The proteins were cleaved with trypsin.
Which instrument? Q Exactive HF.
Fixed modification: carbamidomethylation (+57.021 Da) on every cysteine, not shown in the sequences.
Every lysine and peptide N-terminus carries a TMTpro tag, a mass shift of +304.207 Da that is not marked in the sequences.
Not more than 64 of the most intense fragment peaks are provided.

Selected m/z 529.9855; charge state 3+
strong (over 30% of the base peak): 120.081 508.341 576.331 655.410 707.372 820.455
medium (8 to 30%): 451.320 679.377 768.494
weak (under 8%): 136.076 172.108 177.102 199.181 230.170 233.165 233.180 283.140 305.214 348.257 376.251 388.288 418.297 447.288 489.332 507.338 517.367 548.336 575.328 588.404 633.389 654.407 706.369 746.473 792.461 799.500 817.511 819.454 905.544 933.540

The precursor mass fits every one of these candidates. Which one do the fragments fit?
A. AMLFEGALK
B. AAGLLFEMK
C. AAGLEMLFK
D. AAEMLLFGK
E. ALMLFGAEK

Select D (AAEMLLFGK).

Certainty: almost certain
Assignments:
| m/z | ion |
|---|---|
| 707.37 | b4 |
| 508.34 | y2 |
| 576.33 | b3 |
| 120.08 | imm(F) |
| 820.46 | b5 |
| 655.41 | y3 |
| 451.32 | y1 |
| 679.38 | a4 |
| 768.49 | y4 |
| 447.29 | b2 |
| 792.46 | a5 |
| 933.54 | b6 |
| 376.25 | b1 |
| 305.21 | whole tag |
| 548.34 | a3 |
| 348.26 | a1 |
| 905.54 | a6 |